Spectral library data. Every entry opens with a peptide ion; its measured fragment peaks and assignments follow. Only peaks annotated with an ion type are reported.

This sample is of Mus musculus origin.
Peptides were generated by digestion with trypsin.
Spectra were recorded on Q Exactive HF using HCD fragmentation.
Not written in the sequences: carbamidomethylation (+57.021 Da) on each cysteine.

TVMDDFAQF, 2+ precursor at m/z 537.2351
166.087 77 y1
173.129 100 a2
201.124 30 b2
276.135 31 y2-H2O
277.119 41 y2-NH3
294.145 8 y2
334.141 7 int DFA
346.140 6 int VMD
348.155 8 y3-NH3
362.102 45 int MDD
378.131 17 int DDF
447.191 9 b4
449.167 14 int DDFA
461.168 5 int VMDD
509.168 9 int MDDF
544.207 9 b5-H2O
562.217 18 b5
691.278 11 b6-H2O
709.285 17 b6
Assignment confidence: almost certain